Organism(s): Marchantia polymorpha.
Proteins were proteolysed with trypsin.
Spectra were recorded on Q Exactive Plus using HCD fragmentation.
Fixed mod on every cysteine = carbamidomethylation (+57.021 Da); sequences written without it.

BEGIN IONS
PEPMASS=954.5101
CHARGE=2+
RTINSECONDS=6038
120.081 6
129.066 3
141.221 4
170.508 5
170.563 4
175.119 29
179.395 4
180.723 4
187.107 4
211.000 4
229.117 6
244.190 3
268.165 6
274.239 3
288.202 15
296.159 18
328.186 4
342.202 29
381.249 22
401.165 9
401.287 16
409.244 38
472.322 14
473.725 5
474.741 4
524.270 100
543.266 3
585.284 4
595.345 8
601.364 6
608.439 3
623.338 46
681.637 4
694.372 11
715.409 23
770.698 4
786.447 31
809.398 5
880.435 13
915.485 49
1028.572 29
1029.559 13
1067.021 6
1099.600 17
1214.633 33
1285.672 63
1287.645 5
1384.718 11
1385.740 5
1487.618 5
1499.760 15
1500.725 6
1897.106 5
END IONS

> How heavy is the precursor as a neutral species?
From (m/z − 1.00728) × 2 we get 1907.006 Da.

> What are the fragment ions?
175.119 y1 +R, 288.202 y2 +I, 401.287 y3 +L, 472.322 y4 +A, 601.364 y5 +E, 715.409 y6 +N, 786.447 y7 +A, 915.485 y8 +E, 1028.572 y9 +L, 1099.600 y10 +A, 1214.633 y11 +D, 1285.672 y12 +A, 1499.760 y14 +DV, 296.159 b3 +(-17.03)-QAL, 409.244 b4 +L, 524.270 b5 +D, 623.338 b6 +V, 694.372 b7 +A, 809.398 b8 +D, 880.435 b9 +A, 268.165 a3, 381.249 a4, 595.345 a6, 229.117 LD internal, 328.186 LDV internal, 342.202 LLD internal, 401.165 DVAD internal

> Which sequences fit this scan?
(-17.03)-QALLDVADALEANEALIR (confidence 0.99)

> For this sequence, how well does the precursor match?
Compared with the calculated m/z (954.5073), the error amounts to +3.0 ppm.

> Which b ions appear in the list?
b3, b4, b5, b6, b7, b8 and b9.

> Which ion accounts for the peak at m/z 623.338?
You are looking at b6 at m/z 623.338, which corresponds to the first 6 residues (QALLDV), charge 1+.